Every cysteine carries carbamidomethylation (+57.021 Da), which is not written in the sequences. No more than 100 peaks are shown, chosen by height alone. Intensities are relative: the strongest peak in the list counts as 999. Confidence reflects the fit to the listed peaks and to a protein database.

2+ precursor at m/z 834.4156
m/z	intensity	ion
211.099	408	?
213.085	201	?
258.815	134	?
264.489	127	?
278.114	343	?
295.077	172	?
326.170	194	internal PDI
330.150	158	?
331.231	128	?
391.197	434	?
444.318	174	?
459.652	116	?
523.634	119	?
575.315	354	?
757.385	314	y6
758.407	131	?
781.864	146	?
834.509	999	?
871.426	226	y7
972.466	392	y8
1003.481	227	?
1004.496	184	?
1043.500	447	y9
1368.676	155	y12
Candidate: LADPDIATNPDELQR (very likely)
Elemental formula: C70H114N20O27; Share of listed intensity explained: 28%; Bonds covered: 5 of 14; Residues whose order the peaks leave open: L1-D3, P4-I6, P10-R15

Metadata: The study covers Synechococcus sp. and Picosynechococcus sp. PCC 7002. Recorded for this sample: strain: PCC 7002; material: cells; medium: A+ medium, 37 °C, continuous light; treatment: biotin-phenol 2.5 mM 30 min then H2O2 10 mM 1 min (APEX2 labelling); extract: streptavidin enrichment of biotinylated proteins, on-bead trypsin digest. Enzyme: trypsin. Instrument: Q Exactive HF-X. Fragments with a clear isotope pattern were recalculated as singly charged ions.